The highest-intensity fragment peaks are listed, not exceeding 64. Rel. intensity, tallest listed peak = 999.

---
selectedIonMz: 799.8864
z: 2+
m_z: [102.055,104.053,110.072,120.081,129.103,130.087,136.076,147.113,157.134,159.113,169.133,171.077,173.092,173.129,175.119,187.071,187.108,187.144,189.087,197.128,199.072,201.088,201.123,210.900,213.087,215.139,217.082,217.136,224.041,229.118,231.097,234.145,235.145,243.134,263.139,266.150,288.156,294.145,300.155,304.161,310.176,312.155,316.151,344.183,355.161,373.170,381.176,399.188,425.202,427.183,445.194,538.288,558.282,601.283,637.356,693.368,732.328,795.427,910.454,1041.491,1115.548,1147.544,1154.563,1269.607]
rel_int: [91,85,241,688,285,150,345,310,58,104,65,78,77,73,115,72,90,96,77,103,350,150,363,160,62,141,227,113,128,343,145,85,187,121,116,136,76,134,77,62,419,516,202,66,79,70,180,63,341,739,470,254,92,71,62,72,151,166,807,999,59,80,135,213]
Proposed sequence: ESLDIMN(+0.98)GTVIDYK - 99%
PTMs: deamidation on N7; Chemical formula: C69H111N15O26S; Error: +2.3 ppm; Cleavages seen: 11 of 13; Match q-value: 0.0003; Protein: Uncharacterized protein SufA (sufA, O32113); Stretches of unproven order: E1-S2, G8-T9
Annotated peaks:
  1041.491 y9
  910.454 y8
  427.183 b4-H2O
  312.155 b3-H2O
  445.194 b4
  310.176 y2
  201.123 int SL
  199.072 b2-H2O
  136.076 imm Y
  229.118 int LD
  425.202 y3
  147.113 y1
  129.103 y1-H2O
  538.288 y4
  217.082 b2
  1269.607 y11
  316.151 int SLD
  795.427 y7
  130.087 y1-NH3
  558.282 b5
  102.055 a1
  104.053 imm M
  189.087 a2
  173.129 int SL-CO
  373.170 int N(+0.98)GTV
  637.356 y5

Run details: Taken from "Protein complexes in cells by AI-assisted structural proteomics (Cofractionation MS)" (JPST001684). Biological source: Bacillus subtilis subsp. subtilis str. 168. Recorded for this sample: strain: 168. Proteins were proteolysed with trypsin. The peptides were measured on Q Exactive.